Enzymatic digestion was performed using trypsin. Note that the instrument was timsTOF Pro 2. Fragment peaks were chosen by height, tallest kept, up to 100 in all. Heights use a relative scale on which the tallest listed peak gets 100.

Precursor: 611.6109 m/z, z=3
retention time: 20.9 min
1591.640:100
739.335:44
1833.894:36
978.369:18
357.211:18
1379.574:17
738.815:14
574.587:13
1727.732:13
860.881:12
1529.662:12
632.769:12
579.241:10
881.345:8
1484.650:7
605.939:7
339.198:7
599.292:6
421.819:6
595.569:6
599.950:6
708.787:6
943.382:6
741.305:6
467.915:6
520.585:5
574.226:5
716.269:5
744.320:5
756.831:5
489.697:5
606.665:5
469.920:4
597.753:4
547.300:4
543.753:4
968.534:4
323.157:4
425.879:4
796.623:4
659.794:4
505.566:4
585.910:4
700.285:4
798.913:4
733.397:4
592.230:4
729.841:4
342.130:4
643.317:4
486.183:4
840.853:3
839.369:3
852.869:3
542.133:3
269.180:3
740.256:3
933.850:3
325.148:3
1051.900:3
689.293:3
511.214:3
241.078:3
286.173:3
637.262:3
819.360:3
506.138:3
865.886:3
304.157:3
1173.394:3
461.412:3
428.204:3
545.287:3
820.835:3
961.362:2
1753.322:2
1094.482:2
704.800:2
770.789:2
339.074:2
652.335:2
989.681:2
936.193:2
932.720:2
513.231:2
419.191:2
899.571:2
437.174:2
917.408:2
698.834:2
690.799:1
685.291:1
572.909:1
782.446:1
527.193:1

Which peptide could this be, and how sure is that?
IKDPDASKPEDW(+31.99)DER
Assignment confidence: 90%
Other candidates: -

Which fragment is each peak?
y13	1591.640
y7	978.369
b3	357.211
y11	1379.574
y12(2+)	738.815
b13	1529.662
y10(2+)	632.769
precursor-NH3(3+)	605.939
b3-H2O	339.198
b13-NH3(2+)	756.831
y7(2+)	489.697
int. PED	342.130
y4	637.262
y2	304.157
y7-NH3	961.362
y3	419.191
b12-H2O(2+)	698.834

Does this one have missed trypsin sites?
Yes; the enzyme missed 1, after K2.

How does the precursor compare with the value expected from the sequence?
Theory gives m/z 611.6148; the error is then -6.3 ppm.